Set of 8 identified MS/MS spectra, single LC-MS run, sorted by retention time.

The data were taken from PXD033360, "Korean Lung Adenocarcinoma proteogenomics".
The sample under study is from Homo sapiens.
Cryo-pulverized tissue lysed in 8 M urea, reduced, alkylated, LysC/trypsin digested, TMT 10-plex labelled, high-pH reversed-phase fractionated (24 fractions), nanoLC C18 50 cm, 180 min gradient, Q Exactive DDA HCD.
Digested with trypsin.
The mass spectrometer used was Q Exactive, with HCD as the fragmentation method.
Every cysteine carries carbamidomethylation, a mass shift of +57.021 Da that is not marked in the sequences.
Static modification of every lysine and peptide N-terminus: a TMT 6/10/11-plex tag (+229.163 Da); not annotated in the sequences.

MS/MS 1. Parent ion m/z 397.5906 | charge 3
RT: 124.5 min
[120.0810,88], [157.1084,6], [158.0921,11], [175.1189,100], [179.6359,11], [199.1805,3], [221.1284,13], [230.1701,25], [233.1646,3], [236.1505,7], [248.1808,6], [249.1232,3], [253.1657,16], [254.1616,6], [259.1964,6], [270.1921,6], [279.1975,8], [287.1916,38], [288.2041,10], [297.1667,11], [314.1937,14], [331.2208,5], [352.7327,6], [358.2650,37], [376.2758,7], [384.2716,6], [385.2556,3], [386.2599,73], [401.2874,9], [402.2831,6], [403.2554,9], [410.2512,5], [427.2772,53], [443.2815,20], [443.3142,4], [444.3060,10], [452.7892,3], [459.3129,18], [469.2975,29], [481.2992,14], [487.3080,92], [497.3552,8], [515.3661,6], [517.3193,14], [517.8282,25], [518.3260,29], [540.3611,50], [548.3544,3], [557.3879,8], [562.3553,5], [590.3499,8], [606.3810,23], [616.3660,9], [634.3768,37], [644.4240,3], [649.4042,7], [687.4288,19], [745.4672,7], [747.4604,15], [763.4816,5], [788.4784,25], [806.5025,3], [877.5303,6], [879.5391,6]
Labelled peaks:
imm F: 120.0810
y1-H2O: 157.1084
y1-NH3: 158.0921
y1: 175.1189
TF-CO internal: 221.1284
intact tag: 230.1701
TF internal: 249.1232
a1: 259.1964
LR internal: 270.1921
y4^2: 279.1975
b1: 287.1916
y2-NH3: 314.1937
y2: 331.2208
y5^2: 352.7327
a2: 358.2650
b2: 386.2599
y6^2: 403.2554
y3-NH3: 427.2772
y3: 444.3060
y7^2: 452.7892
a3: 459.3129
b3-H2O: 469.2975
b3: 487.3080
y4-NH3: 540.3611
y4: 557.3879
a4: 606.3810
b4-H2O: 616.3660
b4: 634.3768
y5-NH3: 687.4288
b5: 747.4604
y6-NH3: 788.4784
Leading candidate: GVTFLLRR - confident, 99%
Mass error: +0.1 ppm; Observed mass: 1189.750 Da

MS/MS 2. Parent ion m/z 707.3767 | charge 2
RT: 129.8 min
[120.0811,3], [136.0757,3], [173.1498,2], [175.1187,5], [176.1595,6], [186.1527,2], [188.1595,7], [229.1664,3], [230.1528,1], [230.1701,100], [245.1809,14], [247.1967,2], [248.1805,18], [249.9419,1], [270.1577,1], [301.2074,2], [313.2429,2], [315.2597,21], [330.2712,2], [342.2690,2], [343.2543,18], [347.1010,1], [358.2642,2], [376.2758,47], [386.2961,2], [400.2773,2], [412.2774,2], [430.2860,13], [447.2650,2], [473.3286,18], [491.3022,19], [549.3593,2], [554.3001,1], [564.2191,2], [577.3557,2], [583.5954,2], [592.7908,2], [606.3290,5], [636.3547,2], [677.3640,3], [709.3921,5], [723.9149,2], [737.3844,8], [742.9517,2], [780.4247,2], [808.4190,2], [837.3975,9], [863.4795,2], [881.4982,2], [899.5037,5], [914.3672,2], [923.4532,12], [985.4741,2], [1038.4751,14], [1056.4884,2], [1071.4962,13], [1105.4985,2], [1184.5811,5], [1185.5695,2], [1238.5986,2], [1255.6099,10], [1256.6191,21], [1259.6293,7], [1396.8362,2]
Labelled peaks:
imm F: 120.0811
intact tag: 230.1701
a1: 315.2597
b1: 343.2543
CAD internal: 347.1010
y1-H2O: 358.2642
y1: 376.2758
b2-H2O: 412.2774
b2: 430.2860
y2: 491.3022
a3: 549.3593
b3: 577.3557
y3: 606.3290
y4: 677.3640
a4: 709.3921
b4: 737.3844
a5: 780.4247
b5: 808.4190
y5: 837.3975
b6: 923.4532
b7: 1038.4751
y7: 1071.4962
Leading candidate: ISFCADDK - confident, 99%
Mass error: +0.9 ppm; Observed mass: 1412.739 Da

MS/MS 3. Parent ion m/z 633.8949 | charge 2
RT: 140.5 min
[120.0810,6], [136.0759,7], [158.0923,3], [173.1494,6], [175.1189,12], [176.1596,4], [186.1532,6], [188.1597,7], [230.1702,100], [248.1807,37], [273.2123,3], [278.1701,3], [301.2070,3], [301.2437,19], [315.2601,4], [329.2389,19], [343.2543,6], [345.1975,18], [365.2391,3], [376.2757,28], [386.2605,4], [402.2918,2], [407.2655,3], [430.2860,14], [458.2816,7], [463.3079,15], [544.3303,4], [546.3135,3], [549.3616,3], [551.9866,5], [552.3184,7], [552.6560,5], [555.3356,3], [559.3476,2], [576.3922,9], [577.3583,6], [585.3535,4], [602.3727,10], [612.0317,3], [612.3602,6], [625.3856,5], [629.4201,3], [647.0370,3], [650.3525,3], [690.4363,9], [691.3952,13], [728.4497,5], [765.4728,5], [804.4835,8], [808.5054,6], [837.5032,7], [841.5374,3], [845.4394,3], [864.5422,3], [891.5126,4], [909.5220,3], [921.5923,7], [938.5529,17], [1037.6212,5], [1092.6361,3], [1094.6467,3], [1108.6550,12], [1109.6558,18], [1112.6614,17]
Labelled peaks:
imm F: 120.0810
intact tag: 230.1702
a1: 301.2437
b1: 329.2389
y1: 376.2757
a2: 402.2918
b2: 430.2860
y2: 463.3079
a3: 549.3616
b3-H2O: 559.3476
y3: 576.3922
b3: 577.3583
precursor-NH3^2: 625.3856
y4: 690.4363
b4: 691.3952
b5: 804.4835
y5: 837.5032
b6: 891.5126
y6: 938.5529
Leading candidate: VTFNLSK - confident, 99%
Mass error: +0.3 ppm; Observed mass: 1265.775 Da
Another precursor seems to contribute: LSNLALVKPEK, charge 3, m/z 633.75; its peaks: b3 544.3303, y3 602.3727, b5 728.4497, b6 841.5374

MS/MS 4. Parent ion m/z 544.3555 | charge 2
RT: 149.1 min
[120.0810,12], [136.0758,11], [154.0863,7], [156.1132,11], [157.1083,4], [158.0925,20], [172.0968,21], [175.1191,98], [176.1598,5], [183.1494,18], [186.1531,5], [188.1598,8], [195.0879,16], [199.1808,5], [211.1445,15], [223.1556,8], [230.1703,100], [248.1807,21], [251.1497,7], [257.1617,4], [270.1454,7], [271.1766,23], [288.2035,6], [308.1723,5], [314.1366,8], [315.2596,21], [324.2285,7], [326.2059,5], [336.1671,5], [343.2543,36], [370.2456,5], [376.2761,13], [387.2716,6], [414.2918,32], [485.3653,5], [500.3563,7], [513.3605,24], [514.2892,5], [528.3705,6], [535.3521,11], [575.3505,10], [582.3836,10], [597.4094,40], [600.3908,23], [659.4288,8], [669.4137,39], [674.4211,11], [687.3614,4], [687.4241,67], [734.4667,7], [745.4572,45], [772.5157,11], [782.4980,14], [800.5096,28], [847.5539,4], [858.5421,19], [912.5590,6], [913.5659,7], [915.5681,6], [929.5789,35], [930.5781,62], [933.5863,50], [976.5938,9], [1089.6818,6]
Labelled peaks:
y1-H2O: 157.1083
y1-NH3: 158.0925
y1: 175.1191
intact tag: 230.1703
y2-NH3: 271.1766
y2: 288.2035
a1: 315.2596
b1: 343.2543
b2: 414.2918
a3: 485.3653
b3: 513.3605
precursor-H2O^2: 535.3521
y5: 575.3505
b4-H2O: 582.3836
b4: 600.3908
a5: 659.4288
b5-H2O: 669.4137
y6: 674.4211
b5: 687.4241
y7: 745.4572
a6: 772.5157
b6-H2O: 782.4980
b6: 800.5096
Leading candidate: LAVSSLLR - confident, 99%
Mass error: +0.1 ppm; Observed mass: 1086.696 Da

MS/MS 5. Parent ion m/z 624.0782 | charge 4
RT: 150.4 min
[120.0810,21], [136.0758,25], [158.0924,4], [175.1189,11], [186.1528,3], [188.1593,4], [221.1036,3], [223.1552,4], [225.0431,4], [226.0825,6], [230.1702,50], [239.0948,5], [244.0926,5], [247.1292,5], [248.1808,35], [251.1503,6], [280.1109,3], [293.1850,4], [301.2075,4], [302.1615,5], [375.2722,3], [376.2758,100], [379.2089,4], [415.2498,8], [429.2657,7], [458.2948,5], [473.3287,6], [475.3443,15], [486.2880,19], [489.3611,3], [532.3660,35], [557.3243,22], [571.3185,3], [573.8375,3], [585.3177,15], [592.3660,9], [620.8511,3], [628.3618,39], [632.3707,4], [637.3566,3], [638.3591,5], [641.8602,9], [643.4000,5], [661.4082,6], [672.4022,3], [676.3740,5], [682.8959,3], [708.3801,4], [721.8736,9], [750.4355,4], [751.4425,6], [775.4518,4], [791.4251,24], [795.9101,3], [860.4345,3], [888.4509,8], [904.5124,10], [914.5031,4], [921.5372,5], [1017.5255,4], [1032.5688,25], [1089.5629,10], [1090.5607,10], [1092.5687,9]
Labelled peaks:
imm F: 120.0810
imm Y: 136.0758
HL-CO internal: 223.1552
EN-H2O internal: 226.0825
intact tag: 230.1702
EN internal: 244.0926
HL internal: 251.1503
b1: 301.2075
y1: 376.2758
LQH internal: 379.2089
b2: 415.2498
a3: 458.2948
y2: 475.3443
b3: 486.2880
y3: 532.3660
b4: 557.3243
b9^2: 585.3177
b5: 628.3618
b10^2: 641.8602
y4-H2O: 643.4000
y4: 661.4082
b11^2: 721.8736
y5: 775.4518
b6: 791.4251
b7: 904.5124
b8: 1032.5688
Leading candidate: ANAAAYLQHLCFENEGVK - confident, 99%
Mass error: -2.0 ppm; Observed mass: 2492.284 Da

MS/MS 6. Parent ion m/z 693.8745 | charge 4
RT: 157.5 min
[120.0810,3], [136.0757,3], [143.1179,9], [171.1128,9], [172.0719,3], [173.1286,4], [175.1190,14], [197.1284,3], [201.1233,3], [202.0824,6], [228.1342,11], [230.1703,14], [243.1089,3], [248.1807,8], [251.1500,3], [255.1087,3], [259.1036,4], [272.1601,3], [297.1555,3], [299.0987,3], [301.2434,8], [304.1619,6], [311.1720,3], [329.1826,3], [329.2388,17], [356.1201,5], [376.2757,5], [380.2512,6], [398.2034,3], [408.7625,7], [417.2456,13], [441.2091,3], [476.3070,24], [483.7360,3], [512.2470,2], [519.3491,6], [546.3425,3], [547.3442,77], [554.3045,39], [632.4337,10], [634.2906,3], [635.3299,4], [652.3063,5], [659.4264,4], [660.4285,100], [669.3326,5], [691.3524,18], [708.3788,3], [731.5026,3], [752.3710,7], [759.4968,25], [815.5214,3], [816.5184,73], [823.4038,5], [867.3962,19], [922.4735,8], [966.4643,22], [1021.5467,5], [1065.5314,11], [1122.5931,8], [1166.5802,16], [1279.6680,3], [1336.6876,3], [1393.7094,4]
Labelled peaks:
imm F: 120.0810
GL-CO internal: 143.1179
GL internal: 171.1128
GN internal: 172.0719
TV-CO internal: 173.1286
y1: 175.1190
TV internal: 201.1233
NS internal: 202.0824
GLG internal: 228.1342
intact tag: 230.1703
AGN internal: 243.1089
HI internal: 251.1500
GNS internal: 259.1036
GLT internal: 272.1601
a1: 301.2434
y2: 304.1619
GGLT internal: 329.1826
b1: 329.2388
y3: 417.2456
b2: 476.3070
a3: 519.3491
b3: 547.3442
y4: 554.3045
a4: 632.4337
y5-NH3: 652.3063
b4: 660.4285
y5: 669.3326
a5: 731.5026
y6-CH4SO: 752.3710
b5: 759.4968
b6: 816.5184
y7-CH4SO: 867.3962
y8-CH4SO: 966.4643
y9-CH4SO: 1065.5314
y10-CH4SO: 1166.5802
y11-CH4SO: 1279.6680
y12-CH4SO: 1336.6876
y13-CH4SO: 1393.7094
Leading candidate: VFALVGLGAGNSGGLTVVDM(+15.99)DHIER - probable, 90%
Mass error: +7.6 ppm; Observed mass: 2771.469 Da

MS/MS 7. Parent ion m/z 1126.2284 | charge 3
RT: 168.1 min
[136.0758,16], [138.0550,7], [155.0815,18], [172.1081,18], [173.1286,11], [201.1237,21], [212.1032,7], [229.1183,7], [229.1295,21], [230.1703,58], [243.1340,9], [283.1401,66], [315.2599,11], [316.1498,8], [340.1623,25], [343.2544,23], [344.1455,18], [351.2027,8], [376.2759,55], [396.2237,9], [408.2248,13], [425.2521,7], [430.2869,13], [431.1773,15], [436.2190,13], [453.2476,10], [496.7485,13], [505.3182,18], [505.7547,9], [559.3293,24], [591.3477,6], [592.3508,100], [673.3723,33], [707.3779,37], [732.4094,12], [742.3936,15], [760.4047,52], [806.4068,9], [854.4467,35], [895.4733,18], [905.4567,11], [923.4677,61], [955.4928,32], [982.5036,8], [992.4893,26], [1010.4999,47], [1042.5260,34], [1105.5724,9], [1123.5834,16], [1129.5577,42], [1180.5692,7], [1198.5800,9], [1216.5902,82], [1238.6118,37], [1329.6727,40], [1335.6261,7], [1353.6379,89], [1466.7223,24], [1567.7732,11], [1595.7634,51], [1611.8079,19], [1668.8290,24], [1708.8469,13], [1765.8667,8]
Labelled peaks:
imm Y: 136.0758
GP internal: 155.0815
SL-CO internal: 173.1286
SL internal: 201.1237
GPG internal: 212.1032
LD internal: 229.1183
intact tag: 230.1703
LE internal: 243.1340
PGQ internal: 283.1401
a1: 315.2599
SLD internal: 316.1498
GPGQ internal: 340.1623
b1: 343.2544
LDD internal: 344.1455
y1: 376.2759
PGQL internal: 396.2237
b2: 430.2869
SLDD internal: 431.1773
y2: 505.3182
b3: 559.3293
y3: 592.3508
b4: 673.3723
y4: 707.3779
a5: 732.4094
b5-H2O: 742.3936
b5: 760.4047
y13^2: 806.4068
y5: 854.4467
a6: 895.4733
b6-H2O: 905.4567
b6: 923.4677
y6: 955.4928
a7: 982.5036
b7-H2O: 992.4893
b7: 1010.4999
y7: 1042.5260
b8-H2O: 1105.5724
b8: 1123.5834
y8: 1129.5577
y9-H2O: 1198.5800
y9: 1216.5902
b9: 1238.6118
y10: 1329.6727
b10-H2O: 1335.6261
b10: 1353.6379
b11: 1466.7223
a12: 1567.7732
b12: 1595.7634
y13: 1611.8079
y14: 1668.8290
b13: 1708.8469
b14: 1765.8667
Leading candidate: ISENSYSLDDLEIGPGQLSSSTFDSEK - confident, 99%
Mass error: +0.7 ppm; Observed mass: 3375.663 Da

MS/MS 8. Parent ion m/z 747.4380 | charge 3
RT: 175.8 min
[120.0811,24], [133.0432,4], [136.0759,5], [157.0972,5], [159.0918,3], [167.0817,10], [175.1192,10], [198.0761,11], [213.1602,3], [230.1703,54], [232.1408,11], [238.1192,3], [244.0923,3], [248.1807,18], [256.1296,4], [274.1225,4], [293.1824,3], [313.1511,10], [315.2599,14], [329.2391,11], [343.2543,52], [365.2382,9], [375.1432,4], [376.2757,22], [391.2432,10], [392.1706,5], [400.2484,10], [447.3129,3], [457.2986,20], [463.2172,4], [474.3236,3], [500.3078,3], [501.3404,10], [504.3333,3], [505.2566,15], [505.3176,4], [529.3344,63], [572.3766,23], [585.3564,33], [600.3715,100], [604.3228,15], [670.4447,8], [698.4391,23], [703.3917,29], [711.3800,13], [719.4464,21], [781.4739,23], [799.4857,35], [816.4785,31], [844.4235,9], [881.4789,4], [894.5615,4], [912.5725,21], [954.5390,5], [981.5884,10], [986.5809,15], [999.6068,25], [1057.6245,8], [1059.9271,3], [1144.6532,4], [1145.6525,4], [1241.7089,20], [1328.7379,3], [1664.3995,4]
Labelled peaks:
imm C(cam): 133.0432
y1: 175.1192
intact tag: 230.1703
y2: 232.1408
PSA-H2O internal: 238.1192
PSA internal: 256.1296
PSAG internal: 313.1511
b1: 329.2391
y3-NH3: 375.1432
y3: 392.1706
b2: 457.2986
y4: 505.2566
b3: 585.3564
y5: 604.3228
a4: 670.4447
b4: 698.4391
y6: 703.3917
b5-H2O: 781.4739
b5: 799.4857
y7: 816.4785
b6-H2O: 894.5615
b6: 912.5725
b7-H2O: 981.5884
y9: 986.5809
b7: 999.6068
y10: 1057.6245
y11: 1144.6532
y11 M+1: 1145.6525
y12: 1241.7089
y13: 1328.7379
Leading candidate: VQQLTLSPSAGLLVVLCGR - confident, 99%
Mass error: -0.2 ppm; Observed mass: 2239.292 Da